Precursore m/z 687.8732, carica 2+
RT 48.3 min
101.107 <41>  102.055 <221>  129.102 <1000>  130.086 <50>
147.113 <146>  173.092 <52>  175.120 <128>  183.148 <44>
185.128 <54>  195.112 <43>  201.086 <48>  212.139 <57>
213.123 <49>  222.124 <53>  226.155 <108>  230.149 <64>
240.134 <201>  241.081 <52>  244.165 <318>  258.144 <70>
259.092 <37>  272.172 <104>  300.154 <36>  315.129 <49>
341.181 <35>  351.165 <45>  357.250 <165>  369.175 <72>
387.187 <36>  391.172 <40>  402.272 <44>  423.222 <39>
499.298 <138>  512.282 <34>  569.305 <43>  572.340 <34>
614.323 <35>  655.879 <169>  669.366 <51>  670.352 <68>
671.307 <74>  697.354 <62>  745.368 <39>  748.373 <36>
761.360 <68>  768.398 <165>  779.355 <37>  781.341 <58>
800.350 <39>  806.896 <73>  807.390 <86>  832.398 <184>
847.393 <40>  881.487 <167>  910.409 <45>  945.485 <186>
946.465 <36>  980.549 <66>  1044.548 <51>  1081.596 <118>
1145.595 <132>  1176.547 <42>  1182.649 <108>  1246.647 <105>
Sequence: KTTVLAM[Oxidation]DQVPR
Probability: 99%
Mods: oxidation on M7; Calculated mass: 1373.7337 Da; Mass error: -1.3 ppm; Share of listed intensity explained: 35%; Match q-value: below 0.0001; Neutral mass: 1373.732 Da; Stretches of unproven order: Q9-V10
Annotation:
101.107 → a1
175.120 → y1
212.139 → b2-H2O
213.123 → b2-NH3
230.149 → b2
272.172 → y2
499.298 → y4
614.323 → y5
655.879 → p-CH4SO^2+
761.360 → y6
768.398 → y7-CH4SO
832.398 → y7
881.487 → y8-CH4SO
945.485 → y8
980.549 → y9-CH4SO
1044.548 → y9
1081.596 → y10-CH4SO
1145.595 → y10
1182.649 → y11-CH4SO
1246.647 → y11

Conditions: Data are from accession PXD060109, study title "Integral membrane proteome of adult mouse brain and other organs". The biological source of the sample is Mus musculus. Experimental condition: genotype: wild type; material: spleen; extract: integral membrane fraction (carbonate-extracted); time: adult. enzyme=trypsin.